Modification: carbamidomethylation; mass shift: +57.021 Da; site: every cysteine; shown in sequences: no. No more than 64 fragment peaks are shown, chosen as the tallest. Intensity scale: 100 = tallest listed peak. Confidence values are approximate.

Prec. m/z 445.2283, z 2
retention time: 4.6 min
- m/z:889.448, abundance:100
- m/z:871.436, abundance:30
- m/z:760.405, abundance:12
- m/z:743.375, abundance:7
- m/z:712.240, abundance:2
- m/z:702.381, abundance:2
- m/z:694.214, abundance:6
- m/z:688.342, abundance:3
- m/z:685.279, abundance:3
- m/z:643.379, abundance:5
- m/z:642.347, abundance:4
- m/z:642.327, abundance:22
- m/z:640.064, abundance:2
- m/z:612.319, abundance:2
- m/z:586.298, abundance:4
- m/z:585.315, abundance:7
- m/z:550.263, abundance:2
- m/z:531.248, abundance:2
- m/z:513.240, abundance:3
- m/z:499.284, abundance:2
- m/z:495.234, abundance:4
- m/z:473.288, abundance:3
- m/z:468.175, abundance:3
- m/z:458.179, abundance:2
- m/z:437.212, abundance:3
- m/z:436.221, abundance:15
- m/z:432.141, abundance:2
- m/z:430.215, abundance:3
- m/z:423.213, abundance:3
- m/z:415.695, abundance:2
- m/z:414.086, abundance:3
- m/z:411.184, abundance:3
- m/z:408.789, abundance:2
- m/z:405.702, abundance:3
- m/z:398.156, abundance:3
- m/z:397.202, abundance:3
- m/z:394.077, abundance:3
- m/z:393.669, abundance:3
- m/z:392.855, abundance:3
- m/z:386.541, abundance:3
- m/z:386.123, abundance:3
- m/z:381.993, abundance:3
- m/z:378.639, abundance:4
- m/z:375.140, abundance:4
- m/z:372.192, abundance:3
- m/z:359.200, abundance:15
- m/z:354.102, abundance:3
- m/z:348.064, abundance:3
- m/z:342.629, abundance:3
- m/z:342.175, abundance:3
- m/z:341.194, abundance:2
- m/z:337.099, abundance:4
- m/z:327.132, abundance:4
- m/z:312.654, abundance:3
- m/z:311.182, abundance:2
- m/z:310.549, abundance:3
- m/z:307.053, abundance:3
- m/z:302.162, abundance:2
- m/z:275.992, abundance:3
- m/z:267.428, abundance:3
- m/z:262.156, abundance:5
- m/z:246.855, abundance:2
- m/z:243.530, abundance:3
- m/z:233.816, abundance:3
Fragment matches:
mz,ion
262.156,y2
341.194,y3-H2O
342.175,y3-NH3
359.200,y3
372.192,y7-NH3++
436.221,precursor-H2O++
513.240,b5-H2O
531.248,b5
585.315,y5-NH3
642.327,y6-NH3
743.375,y7-NH3
760.405,y7
889.448,precursor
Plausible peptides:
  ETGSRPSR (90%)
Modified residues: none
Chemical formula: C34H60N14O14
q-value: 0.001
From protein: histidine kinase (CCNA_03436, A0A0H3CBK8)
Measured neutral mass: 888.442 Da

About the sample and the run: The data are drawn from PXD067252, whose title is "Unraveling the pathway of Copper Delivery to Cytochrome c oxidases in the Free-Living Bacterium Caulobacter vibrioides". The specimen is from Caulobacter vibrioides NA1000. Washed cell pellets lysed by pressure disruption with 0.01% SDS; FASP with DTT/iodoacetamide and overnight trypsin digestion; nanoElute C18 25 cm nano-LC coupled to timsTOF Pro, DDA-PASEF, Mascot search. Conditions of this sample: strain: NA1000; material: whole cells. Protein digestion was performed with trypsin. Note that the instrument was timsTOF Pro.